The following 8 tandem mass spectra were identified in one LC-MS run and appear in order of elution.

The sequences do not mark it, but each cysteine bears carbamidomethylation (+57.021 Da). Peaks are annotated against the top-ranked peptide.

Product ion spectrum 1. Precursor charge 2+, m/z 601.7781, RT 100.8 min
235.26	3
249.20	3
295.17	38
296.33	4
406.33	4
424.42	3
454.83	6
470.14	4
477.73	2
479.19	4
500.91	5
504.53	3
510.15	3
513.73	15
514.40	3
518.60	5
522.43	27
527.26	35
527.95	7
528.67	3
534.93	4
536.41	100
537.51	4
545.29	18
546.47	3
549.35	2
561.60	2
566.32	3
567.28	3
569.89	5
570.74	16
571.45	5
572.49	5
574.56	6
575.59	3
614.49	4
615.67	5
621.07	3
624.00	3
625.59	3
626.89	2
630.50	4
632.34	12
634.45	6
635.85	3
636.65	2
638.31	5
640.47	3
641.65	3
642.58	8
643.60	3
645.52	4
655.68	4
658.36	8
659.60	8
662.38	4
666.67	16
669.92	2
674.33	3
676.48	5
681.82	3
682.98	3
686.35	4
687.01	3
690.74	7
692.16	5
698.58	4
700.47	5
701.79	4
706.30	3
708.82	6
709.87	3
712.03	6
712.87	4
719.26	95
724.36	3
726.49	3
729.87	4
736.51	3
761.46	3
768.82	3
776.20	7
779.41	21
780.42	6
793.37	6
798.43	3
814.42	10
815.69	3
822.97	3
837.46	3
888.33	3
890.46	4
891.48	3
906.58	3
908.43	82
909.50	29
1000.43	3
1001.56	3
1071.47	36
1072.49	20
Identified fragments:
| m/z | ion |
|---|---|
| 295.17 | y2 +YL |
| 658.36 | y5 +SFE |
| 814.42 | y6 +R |
| 1000.43 | y7 +W |
| 545.29 | b4 |
| 632.34 | b5 +S |
| 779.41 | b6 +F |
| 908.43 | b7 +E |
| 1071.47 | b8 +Y |
| 536.41 | b8^2 |
| 527.26 | b4-18 |
| 761.46 | b6-18 |
| 890.46 | b7-18 |
| 546.47 | b4 M+1 |
| 780.42 | b6 M+1 |
| 909.50 | b7 M+1 |
| 1072.49 | b8 M+1 |
ID: DSWRSFEYL, confident, 99%

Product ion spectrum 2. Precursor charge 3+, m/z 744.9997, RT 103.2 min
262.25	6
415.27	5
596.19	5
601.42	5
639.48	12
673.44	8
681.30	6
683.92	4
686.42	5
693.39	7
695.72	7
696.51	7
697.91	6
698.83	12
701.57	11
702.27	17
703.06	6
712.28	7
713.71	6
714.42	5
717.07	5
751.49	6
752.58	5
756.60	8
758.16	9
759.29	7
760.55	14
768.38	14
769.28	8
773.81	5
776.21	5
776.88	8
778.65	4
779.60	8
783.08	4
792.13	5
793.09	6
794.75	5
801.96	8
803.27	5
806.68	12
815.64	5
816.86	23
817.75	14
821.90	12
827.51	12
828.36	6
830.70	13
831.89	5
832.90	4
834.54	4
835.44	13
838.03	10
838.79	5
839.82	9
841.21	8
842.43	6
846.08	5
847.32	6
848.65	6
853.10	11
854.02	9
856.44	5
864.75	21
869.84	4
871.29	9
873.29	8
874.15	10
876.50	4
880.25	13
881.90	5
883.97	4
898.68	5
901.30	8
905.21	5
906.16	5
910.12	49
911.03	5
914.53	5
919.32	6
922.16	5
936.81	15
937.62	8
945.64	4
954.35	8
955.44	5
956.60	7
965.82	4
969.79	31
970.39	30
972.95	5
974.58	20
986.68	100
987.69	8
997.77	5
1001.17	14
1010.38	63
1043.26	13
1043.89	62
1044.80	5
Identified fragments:
| m/z | ion |
|---|---|
| 681.30 | y5 |
| 768.38 | y6 +S |
| 954.35 | y8 +DA |
| 639.48 | y11^2 +HGE |
| 760.55 | y13^2 +EI |
| 816.86 | y14^2 +L |
| 910.12 | y15^2 +W |
| 974.58 | y16^2 +E |
| 1010.38 | y17^2 +A |
| 415.27 | b4 |
| 714.42 | b6 +WL |
| 956.60 | b8 +EI |
| 841.21 | b15^2 |
| 969.79 | b17^2 +EE |
| 1043.89 | b18^2 +F |
| 1001.17 | y17-18^2 |
| 769.28 | y6 M+1 |
| 955.44 | y8 M+1 |
ID: DVAEWLEIHGEDASKEEFE, confident, 99%

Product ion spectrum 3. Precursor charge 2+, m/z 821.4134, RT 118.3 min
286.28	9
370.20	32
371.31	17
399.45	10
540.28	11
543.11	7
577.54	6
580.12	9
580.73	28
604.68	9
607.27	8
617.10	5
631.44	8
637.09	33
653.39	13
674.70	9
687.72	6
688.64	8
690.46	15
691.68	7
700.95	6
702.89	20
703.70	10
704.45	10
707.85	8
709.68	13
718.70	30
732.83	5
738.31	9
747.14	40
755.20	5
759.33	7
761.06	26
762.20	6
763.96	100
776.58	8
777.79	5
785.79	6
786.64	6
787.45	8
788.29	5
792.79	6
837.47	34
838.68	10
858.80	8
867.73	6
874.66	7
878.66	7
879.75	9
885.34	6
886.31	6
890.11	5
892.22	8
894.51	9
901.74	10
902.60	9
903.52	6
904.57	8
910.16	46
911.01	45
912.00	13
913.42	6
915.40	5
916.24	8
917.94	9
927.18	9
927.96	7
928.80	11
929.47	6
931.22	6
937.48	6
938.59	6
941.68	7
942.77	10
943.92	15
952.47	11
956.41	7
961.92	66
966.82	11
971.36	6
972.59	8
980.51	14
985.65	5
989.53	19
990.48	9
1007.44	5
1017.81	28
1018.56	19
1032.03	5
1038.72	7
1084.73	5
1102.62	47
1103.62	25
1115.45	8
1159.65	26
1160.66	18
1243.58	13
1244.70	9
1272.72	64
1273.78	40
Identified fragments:
| m/z | ion |
|---|---|
| 370.20 | y3 +YGM |
| 540.28 | y5 +GI |
| 653.39 | y6 +I |
| 837.47 | y8 +PS |
| 952.47 | y9 +D |
| 1115.45 | y10 +Y |
| 1243.58 | y11 +K |
| 763.96 | y14^2 +LGI |
| 286.28 | b3 +DLG |
| 690.46 | b6 +IKY |
| 989.53 | b9 +DPS |
| 1102.62 | b10 +I |
| 1159.65 | b11 +G |
| 1272.72 | b12 +I |
| 637.09 | b12^2 |
| 718.70 | b13^2 +Y |
| 747.14 | b14^2 +G |
| 787.45 | b7-18 |
| 972.59 | b9-17 |
| 1084.73 | b10-18 |
| 990.48 | b9 M+1 |
| 1103.62 | b10 M+1 |
| 1160.66 | b11 M+1 |
| 1244.70 | y11 M+1 |
| 1273.78 | b12 M+1 |
ID: DLGIKYDPSIGIYGM, confident, 99%

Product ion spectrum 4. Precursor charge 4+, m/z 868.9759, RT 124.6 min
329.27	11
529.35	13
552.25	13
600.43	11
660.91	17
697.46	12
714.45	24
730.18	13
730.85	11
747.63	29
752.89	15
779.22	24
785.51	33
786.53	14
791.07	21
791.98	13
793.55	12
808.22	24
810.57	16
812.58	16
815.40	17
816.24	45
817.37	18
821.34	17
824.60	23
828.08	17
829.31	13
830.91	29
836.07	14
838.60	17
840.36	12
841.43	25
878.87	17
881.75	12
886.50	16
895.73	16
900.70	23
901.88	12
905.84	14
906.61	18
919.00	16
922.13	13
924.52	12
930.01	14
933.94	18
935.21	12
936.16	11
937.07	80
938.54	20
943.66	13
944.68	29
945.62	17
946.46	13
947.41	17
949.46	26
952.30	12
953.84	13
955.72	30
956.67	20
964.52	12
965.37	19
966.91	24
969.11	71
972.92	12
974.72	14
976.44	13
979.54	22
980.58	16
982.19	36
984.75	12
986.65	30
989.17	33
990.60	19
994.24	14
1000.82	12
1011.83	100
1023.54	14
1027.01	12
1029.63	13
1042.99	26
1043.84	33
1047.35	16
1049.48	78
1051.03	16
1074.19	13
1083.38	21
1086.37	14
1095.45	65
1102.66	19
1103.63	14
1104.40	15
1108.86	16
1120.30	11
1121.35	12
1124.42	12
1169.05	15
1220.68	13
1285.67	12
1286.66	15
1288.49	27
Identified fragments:
| m/z | ion |
|---|---|
| 529.35 | y4 |
| 600.43 | y5 +A |
| 714.45 | y6 +N |
| 785.51 | y7 +A |
| 955.72 | y9 +GL |
| 1102.66 | y10 +F |
| 816.24 | y14^2 |
| 329.27 | b3 +DNV |
| 1285.67 | b11 |
| 922.13 | b16^2 |
| 990.60 | b17^2 +H |
| 1288.49 | b22^2 |
| 937.07 | y16-18^2 |
| 786.53 | y7 M+1 |
| 956.67 | y9 M+1 |
| 1103.63 | y10 M+1 |
ID: DNVIKAIREVFPEAFIHFEDFGLANAKRIL, confident, 99%

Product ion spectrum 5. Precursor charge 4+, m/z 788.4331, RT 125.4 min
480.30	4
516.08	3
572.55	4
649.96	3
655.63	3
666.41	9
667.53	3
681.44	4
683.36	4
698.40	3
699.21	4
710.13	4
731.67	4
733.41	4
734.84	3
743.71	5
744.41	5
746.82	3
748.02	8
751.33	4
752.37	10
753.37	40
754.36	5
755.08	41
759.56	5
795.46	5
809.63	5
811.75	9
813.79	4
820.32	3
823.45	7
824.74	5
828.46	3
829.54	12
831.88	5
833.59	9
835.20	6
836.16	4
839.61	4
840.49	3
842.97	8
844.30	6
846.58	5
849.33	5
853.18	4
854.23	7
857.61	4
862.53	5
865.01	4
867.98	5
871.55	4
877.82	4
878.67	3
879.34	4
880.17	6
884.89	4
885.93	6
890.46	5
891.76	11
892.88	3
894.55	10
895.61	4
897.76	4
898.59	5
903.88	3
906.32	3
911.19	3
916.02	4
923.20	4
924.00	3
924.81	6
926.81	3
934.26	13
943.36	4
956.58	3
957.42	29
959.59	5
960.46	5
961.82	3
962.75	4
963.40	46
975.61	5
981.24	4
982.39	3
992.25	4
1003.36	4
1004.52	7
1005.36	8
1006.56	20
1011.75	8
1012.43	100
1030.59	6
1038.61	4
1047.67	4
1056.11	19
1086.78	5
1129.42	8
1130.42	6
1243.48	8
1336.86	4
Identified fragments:
| m/z | ion |
|---|---|
| 666.41 | y5 |
| 795.46 | y6 +E |
| 894.55 | y7 +V |
| 833.59 | y14^2 |
| 846.58 | b8 |
| 959.59 | b9 +L |
| 1030.59 | b10 +A |
| 963.40 | b18^2 |
| 1129.42 | b21^2 +GQF |
| 753.37 | b21^3 |
| 934.26 | b25^3 |
| 829.54 | b8-17 or b23^3 |
| 667.53 | y5 M+1 |
| 895.61 | y7 M+1 |
ID: DIAKALSFLALNNNPKLTGQFVEWKSFV, confident, 99%

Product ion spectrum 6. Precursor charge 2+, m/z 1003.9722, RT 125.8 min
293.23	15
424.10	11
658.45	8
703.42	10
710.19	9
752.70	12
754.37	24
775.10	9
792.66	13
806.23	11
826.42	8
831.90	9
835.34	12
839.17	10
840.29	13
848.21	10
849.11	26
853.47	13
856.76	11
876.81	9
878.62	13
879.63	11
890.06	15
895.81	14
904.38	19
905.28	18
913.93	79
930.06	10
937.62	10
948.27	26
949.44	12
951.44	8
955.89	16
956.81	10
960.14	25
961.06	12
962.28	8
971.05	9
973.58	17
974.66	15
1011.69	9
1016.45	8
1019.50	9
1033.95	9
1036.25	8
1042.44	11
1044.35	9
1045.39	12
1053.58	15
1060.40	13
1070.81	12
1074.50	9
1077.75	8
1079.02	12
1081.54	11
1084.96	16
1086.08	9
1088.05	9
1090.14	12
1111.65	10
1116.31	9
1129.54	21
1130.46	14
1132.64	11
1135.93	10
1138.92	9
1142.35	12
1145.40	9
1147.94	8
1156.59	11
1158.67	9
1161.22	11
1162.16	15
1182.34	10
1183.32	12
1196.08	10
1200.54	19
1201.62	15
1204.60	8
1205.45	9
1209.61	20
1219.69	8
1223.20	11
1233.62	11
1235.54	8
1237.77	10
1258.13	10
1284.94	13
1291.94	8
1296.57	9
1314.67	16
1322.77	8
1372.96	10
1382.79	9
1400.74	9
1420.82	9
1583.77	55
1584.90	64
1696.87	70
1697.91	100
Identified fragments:
| m/z | ion |
|---|---|
| 424.10 | y3 +IEY |
| 853.47 | y6 +HEY |
| 1016.45 | y7 +Y |
| 1129.54 | y8 +L |
| 1200.54 | y9 +A |
| 1400.74 | y11 +SL |
| 878.62 | b8 |
| 1291.94 | b11 +LYH |
| 1420.82 | b12 +E |
| 1583.77 | b13 +Y |
| 1696.87 | b14 +I |
| 913.93 | b15^2 +E |
| 835.34 | y6-18 |
| 973.58 | b9-18 |
| 1130.46 | y8 M+1 |
| 1201.62 | y9 M+1 |
| 1584.90 | b13 M+1 |
ID: DYQSLSLALYHEYIEY, confident, 99%

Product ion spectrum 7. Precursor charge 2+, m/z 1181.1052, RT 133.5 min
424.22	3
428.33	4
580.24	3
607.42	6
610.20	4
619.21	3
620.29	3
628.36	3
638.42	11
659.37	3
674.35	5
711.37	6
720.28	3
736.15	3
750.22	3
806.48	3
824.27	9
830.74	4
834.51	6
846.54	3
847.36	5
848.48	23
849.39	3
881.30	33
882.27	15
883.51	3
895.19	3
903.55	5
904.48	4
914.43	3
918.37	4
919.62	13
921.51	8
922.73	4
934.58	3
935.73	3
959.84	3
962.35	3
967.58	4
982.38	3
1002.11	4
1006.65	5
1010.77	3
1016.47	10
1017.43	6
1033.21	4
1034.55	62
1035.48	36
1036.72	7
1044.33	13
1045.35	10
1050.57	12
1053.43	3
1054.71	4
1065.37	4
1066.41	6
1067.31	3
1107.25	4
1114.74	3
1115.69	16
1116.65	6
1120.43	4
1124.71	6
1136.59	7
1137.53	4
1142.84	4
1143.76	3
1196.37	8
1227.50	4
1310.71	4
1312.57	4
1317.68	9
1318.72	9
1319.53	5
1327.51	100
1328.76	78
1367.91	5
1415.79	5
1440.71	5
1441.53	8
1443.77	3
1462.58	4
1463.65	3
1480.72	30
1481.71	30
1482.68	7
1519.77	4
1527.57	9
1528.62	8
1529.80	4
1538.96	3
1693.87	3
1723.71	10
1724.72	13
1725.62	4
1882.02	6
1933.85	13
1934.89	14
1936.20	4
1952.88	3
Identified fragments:
| m/z | ion |
|---|---|
| 881.30 | y8 |
| 1044.33 | y9 +Y |
| 1327.51 | y11 +PW |
| 1440.71 | y12 +L |
| 1527.57 | y13 +S |
| 1723.71 | y15 +PV |
| 1933.85 | y17 +PL |
| 638.42 | b6 |
| 834.51 | b8 +PV |
| 921.51 | b9 +S |
| 1034.55 | b10 +L |
| 1317.68 | b12 +PW |
| 1480.72 | b13 +Y |
| 1115.69 | b20^2 |
| 903.55 | b9-18 |
| 1016.47 | b10-18 |
| 806.48 | a8 |
| 882.27 | y8 M+1 |
| 1035.48 | b10 M+1 |
| 1045.35 | y9 M+1 |
| 1318.72 | b12 M+1 |
| 1481.71 | b13 M+1 |
| 1528.62 | y13 M+1 |
| 1724.72 | y15 M+1 |
ID: DAKIPLPVSLPWYPDGMAFML, probable, 90%

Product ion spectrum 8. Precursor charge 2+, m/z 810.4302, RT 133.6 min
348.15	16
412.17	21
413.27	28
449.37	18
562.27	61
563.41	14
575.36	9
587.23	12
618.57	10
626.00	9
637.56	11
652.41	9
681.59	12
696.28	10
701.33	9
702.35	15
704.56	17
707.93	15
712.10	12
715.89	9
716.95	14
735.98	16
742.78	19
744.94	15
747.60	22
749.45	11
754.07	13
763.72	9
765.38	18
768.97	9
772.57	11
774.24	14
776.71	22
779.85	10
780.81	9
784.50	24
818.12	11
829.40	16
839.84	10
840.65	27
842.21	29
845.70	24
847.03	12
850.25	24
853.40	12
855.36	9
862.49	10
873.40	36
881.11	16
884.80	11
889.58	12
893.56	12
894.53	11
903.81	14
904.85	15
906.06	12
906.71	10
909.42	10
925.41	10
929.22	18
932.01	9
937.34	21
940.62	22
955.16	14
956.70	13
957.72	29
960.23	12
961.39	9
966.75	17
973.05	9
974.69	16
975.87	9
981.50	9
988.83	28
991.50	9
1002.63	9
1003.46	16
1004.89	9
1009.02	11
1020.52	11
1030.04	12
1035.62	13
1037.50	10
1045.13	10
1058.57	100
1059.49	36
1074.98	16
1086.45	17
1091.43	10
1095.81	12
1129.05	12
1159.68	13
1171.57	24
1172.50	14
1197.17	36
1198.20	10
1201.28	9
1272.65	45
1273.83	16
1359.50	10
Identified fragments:
| m/z | ion |
|---|---|
| 348.15 | y3 +SEI |
| 1058.57 | y10 |
| 1171.57 | y11 +I |
| 449.37 | b4 |
| 562.27 | b5 +I |
| 873.40 | b8 +PTL |
| 1159.68 | b11 +TNA |
| 1272.65 | b12 +I |
| 855.36 | b8-18 |
| 563.41 | b5 M+1 |
| 1059.49 | y10 M+1 |
| 1172.50 | y11 M+1 |
| 1273.83 | b12 M+1 |
ID: DLGYIPTLTNAISEI, confident, 99%

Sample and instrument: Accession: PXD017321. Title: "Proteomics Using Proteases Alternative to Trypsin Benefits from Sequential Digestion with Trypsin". The sample derives from Schizosaccharomyces pombe OY26. Recorded for this sample: strain: oy26; material: whole cell lysate; extract: in-gel digest with AspN. Proteolytic enzyme: Asp-N. The instrument was LTQ Orbitrap Elite, and the fragmentation method was CID. Fragment tolerance: 0.5 m/z.